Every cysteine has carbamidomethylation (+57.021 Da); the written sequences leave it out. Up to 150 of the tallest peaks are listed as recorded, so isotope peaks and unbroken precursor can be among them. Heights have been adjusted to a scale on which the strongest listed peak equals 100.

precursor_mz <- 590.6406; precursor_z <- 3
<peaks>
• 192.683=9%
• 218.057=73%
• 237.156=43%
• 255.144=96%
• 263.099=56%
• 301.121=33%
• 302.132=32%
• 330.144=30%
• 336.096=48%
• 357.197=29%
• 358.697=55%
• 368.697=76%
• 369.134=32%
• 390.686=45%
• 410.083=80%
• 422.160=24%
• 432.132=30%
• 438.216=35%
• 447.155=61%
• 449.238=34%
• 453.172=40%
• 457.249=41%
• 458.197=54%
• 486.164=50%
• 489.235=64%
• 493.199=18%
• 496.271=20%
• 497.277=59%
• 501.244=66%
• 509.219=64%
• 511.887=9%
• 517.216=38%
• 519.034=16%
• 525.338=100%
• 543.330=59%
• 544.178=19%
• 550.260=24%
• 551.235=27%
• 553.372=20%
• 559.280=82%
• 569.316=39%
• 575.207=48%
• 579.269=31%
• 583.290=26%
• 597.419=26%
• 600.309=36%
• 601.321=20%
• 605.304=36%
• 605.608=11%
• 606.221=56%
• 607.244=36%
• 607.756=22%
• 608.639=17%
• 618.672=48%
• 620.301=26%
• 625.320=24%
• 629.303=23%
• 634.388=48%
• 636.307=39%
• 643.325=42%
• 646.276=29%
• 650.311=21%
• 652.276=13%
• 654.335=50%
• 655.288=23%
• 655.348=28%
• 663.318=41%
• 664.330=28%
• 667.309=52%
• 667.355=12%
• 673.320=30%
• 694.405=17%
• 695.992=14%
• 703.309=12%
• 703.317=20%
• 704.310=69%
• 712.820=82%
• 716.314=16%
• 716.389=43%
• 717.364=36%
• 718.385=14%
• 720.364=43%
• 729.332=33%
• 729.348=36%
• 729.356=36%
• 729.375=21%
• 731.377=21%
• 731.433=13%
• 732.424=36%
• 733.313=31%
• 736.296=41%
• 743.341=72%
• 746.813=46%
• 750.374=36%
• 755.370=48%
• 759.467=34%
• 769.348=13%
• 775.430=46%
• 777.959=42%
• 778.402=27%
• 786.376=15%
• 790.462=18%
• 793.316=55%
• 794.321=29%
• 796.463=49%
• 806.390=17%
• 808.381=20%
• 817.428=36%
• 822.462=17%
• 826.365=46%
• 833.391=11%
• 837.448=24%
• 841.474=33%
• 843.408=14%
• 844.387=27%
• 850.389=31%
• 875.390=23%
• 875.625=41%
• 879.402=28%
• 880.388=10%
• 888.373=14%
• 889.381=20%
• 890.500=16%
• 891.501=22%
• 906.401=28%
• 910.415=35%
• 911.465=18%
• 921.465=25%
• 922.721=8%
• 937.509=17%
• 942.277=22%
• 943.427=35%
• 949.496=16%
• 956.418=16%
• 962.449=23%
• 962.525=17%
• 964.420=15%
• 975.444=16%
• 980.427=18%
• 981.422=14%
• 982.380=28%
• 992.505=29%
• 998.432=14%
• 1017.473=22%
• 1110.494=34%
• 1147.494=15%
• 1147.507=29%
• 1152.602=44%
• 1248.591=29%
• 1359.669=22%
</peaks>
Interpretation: ALLNLVESSGGEVYYR (fairly confident, 90%)
Modified residues: none
Chemical formula: C79H124N20O26
Monoisotopic mass: 1768.8996 Da
Intensity explained: 9%
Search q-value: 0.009
Protein: Glucose import ATP-binding protein GlcV (NEF87_000727, A0ABY6HNI6)
Location: 75-90
Identified fragments:
ion	m/z
y3	501.244
y4	600.309
y5	729.356
y6	786.376
y7	843.408
y9	1017.473
b5	525.338
y4-17	583.290
y6-17	769.348
y7-17	826.365
b8-18	822.462
b12-18	1152.602

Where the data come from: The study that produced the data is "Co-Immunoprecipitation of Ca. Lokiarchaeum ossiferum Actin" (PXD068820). Source species: Candidatus Lokiarchaeum ossiferum. Mild formaldehyde crosslinking, detergent lysis, anti-Lokiactin or IgG magnetic-bead IP; on-bead LysC/trypsin digestion, C18 StageTips; nanoLC (Aurora C18, 60 min gradient) on timsTOF HT in DDA-PASEF mode; FragPipe label-free quantification. Conditions of this sample: material: formaldehyde-crosslinked cell lysate; treatment: anti-Lokiactin antibody pull-down; extract: immunoprecipitation, on-bead digest. Enzyme: trypsin. MS used: timsTOF HT.